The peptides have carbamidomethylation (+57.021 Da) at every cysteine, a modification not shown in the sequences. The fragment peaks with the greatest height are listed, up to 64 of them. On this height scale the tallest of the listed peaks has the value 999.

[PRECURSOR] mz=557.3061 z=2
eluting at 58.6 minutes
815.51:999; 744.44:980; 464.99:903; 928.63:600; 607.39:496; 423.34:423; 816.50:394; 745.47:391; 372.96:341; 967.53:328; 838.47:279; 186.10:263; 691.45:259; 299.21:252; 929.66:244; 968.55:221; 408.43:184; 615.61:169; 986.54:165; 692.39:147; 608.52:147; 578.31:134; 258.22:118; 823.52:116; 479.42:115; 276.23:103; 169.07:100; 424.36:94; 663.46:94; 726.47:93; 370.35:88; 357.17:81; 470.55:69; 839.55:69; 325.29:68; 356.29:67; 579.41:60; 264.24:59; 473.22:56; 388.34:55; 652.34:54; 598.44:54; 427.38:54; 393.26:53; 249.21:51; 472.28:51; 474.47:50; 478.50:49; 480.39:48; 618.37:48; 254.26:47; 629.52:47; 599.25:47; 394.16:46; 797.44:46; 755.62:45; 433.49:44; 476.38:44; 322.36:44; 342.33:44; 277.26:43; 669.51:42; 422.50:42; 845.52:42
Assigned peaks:
y2: 276.23
y3: 423.34
y5: 607.39
y6: 744.44
y6^2: 372.96
y7: 815.51
y7^2: 408.43
y8: 928.63
y8^2: 464.99
b2: 186.10
b3: 299.21
b4: 370.35
b6: 578.31
b7: 691.45
b8: 838.47
b9: 967.53
y2-H2O: 258.22
y6-H2O: 726.47
y7-H2O: 797.44
b2-NH3: 169.07
a4: 342.33
a7: 663.46
y3 M+1: 424.36
b6 M+1: 579.41
y5 M+1: 608.52
b7 M+1: 692.39
y6 M+1: 745.47
y7 M+1: 816.50
b8 M+1: 839.55
y8 M+1: 929.66
b9 M+1: 968.55
First choice: GQLAHAIFEK
How sure: favoured
Other possibilities: GQLAHALFEK (outside chance)
Mass alone cannot separate the I and L versions.
Measured neutral mass: 1112.598 Da

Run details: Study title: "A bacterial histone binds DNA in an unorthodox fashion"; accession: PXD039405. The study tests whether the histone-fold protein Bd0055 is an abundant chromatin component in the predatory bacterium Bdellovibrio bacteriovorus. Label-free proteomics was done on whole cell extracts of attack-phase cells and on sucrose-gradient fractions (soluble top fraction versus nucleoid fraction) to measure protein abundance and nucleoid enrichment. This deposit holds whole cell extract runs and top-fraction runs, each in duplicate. Recorded for this sample: organism: Bdellovibrio bacteriovorus; material: cells; extract: sucrose gradient top fraction (soluble cytosolic proteins); method: LTQ Orbitrap Velos, CID, 120 min stepped gradient. Enzyme: trypsin. Dissociation method: CID. Fragment m/z values are accurate only to about 0.5.